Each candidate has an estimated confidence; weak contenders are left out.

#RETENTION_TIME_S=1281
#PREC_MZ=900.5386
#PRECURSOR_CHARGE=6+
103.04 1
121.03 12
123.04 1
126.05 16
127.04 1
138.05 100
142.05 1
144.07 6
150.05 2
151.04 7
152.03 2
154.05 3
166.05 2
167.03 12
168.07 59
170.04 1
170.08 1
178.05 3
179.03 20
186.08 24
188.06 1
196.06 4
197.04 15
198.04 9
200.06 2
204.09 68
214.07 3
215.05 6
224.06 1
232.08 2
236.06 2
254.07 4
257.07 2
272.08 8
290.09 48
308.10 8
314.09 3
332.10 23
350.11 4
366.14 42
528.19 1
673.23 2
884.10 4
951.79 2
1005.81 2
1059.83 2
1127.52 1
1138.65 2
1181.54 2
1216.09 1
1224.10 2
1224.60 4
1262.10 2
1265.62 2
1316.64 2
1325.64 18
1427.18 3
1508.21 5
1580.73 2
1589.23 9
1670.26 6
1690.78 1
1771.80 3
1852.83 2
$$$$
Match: unidentified

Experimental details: Species sampled: Mus musculus. The sample: material: blood plasma. Digestion enzyme: trypsin. Tandem mass spectra were obtained by HCD.